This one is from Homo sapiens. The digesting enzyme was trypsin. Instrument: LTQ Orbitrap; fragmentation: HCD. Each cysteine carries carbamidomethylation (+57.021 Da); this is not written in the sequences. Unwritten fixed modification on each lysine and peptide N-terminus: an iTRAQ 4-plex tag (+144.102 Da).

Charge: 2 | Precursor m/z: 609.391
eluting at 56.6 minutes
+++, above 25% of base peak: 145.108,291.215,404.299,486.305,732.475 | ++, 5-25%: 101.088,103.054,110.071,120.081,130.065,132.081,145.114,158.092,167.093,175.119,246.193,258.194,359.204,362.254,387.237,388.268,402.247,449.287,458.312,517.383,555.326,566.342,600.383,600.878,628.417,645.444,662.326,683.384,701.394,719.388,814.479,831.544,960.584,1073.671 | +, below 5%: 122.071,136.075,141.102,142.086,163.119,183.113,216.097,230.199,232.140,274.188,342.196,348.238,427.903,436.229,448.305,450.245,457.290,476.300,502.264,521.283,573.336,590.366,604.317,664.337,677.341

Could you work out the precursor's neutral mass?
Evaluating 2 × (m/z − 1.00728) gives 1216.767 Da.

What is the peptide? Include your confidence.
  IEVSQLLK [0.90]
  LEVSQILK [0.05]
The I/L forms fit the peaks equally well.

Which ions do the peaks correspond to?
291.215  y1+ +K
404.299  y2+ +L
517.383  y3+ +L
645.444  y4+ +Q
732.475  y5+ +S
831.544  y6+ +V
960.584  y7+ +E
258.194  b1+ +I
387.237  b2+ +E
486.305  b3+ +V
573.336  b4+ +S
701.394  b5+ +Q
814.479  b6+ +L
274.188  y1-NH3+
628.417  y4-NH3+
555.326  b4-H2O+
683.384  b5-H2O+
230.199  a1+
458.312  a3+
600.383  p-H2O++
600.878  p-NH3++
216.097  internal-SQ
145.108  intact tag